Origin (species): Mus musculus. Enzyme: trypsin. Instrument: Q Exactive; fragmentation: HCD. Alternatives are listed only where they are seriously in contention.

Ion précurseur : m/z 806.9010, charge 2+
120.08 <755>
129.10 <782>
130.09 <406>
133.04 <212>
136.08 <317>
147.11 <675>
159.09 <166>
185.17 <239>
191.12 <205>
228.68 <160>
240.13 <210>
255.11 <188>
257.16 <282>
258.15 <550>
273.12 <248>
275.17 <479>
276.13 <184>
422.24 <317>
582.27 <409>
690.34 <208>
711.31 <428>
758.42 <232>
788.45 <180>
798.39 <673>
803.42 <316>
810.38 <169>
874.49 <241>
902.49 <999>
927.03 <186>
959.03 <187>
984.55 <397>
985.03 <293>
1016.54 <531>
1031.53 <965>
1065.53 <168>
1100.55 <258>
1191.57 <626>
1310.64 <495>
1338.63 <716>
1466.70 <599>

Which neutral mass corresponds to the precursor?
1611.787 Da, i.e. (m/z − 1.00728) × 2.

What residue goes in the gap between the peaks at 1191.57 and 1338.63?
The gap amounts to 147.06; the matching residue is phenylalanine (F) at residue mass 147.07.

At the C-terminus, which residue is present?
Lysine, i.e. K.

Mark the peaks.
147.11 = y1 +K, 275.17 = y2 +Q, 422.24 = y3 +F, 582.27 = y4 +C(cam), 711.31 = y5 +E, 810.38 = y6 +V, 690.34 = b5, 803.42 = b6 +L, 902.49 = b7 +V, 1031.53 = b8 +E, 1191.57 = b9 +C(cam), 1338.63 = b10 +F, 1466.70 = b11 +Q, 129.10 = y1-H2O, 130.09 = y1-NH3, 257.16 = y2-H2O, 258.15 = y2-NH3, 191.12 = a2, 874.49 = a7, 1310.64 = a10, 798.39 = precursor-NH3^2, 276.13 = internal FQ, 120.08 = F immonium, 133.04 = C(cam) immonium, 159.09 = W immonium

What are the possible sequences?
1. AFWRELVEC(cam)FQK: near certain

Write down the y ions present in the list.
y1, y2, y3, y4, y5 and y6.